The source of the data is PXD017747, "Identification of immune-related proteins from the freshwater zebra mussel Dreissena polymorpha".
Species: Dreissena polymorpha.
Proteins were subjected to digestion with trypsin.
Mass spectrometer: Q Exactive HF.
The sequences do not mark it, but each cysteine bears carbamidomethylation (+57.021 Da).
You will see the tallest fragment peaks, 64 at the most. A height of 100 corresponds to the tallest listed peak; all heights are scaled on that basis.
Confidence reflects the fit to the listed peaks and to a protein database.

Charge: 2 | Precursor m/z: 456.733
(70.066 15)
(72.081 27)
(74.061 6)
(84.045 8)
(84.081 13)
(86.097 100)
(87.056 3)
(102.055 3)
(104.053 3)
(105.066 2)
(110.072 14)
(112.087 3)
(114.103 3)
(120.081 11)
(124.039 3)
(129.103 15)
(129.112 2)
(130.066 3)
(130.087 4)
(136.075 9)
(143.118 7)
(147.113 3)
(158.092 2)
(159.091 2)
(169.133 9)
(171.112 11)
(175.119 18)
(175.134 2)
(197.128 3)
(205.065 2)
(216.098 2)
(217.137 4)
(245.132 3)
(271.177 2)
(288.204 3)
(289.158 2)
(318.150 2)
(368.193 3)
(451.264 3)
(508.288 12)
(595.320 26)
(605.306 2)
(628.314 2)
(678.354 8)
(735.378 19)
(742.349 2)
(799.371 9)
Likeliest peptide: LGM(+15.99)SGYLR
Match probability: 99%
Chemical formula: C39H65N11O12S
Theoretical neutral mass: 911.4535 Da
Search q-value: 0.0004
Measured neutral mass: 911.451 Da
Order not fixed by the main ion series: none
Fragment ions:
y1	175.12
y2	288.20
y3	451.26
y4	508.29
y5	595.32
y6	742.35
y7	799.37
b2	171.11
b3	318.15
y1-NH3	158.09
y2-NH3	271.18
y5-H2O(2+)	289.16
y6-CH4SO	678.35
y7-CH4SO	735.38
a2	143.12
internal-GM(+15.99)	205.07
imm. L/I	86.10
imm. M	104.05
imm. R-NH3	112.09
imm. R	129.11
imm. Y	136.08